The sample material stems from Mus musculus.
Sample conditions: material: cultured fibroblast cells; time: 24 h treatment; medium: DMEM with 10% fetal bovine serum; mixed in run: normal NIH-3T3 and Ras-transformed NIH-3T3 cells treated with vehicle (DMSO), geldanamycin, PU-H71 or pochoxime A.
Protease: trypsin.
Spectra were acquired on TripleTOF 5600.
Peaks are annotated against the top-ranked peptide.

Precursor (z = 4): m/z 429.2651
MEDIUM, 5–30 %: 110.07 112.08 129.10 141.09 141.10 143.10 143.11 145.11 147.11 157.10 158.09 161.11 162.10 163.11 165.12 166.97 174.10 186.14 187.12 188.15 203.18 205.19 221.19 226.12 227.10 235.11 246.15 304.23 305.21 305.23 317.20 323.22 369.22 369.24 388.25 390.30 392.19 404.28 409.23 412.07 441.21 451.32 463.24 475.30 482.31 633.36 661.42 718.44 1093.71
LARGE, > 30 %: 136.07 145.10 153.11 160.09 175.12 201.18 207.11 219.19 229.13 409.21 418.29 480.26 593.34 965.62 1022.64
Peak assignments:
175.12,y1 +R
246.15,y2 +A
409.21,y3 +Y
480.26,y4 +A
593.34,y5 +L
418.29,b1 +(itraq8)-L
965.62,b3 +K(itraq8)D
1022.64,b4 +G
158.09,y1-17
229.13,y2-17
392.19,y3-17
463.24,y4-17
390.30,a1
136.07,immonium Y
305.21,cleaved tag
Match: (itraq8)-LK(itraq8)DGVLAYAR - very strong, 99%
Chemical formula: C64[13C]14H132N20[15N]2O20; Calculated monoisotopic mass: 1713.0399 Da; Mass error: -5.0 ppm; Cleavages seen: 8 of 9; Source protein: Protein RRP5 homolog (Pdcd11, Q6NS46); Organism: Mus musculus; Observed mass: 1713.031 Da; Order not fixed by the main ion series: K2-D3